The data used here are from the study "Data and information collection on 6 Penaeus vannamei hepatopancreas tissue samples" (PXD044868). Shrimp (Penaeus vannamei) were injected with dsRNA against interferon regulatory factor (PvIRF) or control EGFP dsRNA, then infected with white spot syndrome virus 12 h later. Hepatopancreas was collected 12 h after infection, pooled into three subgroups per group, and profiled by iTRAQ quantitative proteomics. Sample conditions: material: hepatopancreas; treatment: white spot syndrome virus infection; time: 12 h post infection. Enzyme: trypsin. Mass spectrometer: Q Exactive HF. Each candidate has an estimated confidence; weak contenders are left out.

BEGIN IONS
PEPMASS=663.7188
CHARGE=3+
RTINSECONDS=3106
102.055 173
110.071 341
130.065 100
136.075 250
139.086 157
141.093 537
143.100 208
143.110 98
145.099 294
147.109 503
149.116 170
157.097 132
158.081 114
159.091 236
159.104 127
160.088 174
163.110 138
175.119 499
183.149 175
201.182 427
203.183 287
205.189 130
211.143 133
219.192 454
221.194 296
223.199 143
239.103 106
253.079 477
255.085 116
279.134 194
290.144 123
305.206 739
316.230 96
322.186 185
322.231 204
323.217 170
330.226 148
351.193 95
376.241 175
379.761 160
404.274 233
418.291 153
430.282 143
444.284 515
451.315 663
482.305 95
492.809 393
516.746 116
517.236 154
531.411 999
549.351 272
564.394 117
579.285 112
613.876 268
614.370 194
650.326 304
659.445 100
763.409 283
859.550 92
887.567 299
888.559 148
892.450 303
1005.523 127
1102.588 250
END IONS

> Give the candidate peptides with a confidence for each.
[+304.2054]-RVVVEPLELAQEFR 99%

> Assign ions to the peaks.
{"102.055": "Imm-E", "175.119": "y1", "290.144": "y4++", "322.186": "y2", "330.226": "b3++", "379.761": "b4++", "444.284": "b5++", "492.809": "b6++", "549.351": "b7++", "579.285": "y4", "613.876": "b8++", "650.326": "y5", "659.445": "b3", "763.409": "y6", "887.567": "b5", "892.450": "y7", "1005.523": "y8", "1102.588": "y9"}

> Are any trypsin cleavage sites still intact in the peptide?
1, C-terminal to R1.

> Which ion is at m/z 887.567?
m/z 887.567 represents b5, namely the first 5 residues (RVVVE), charge 1+.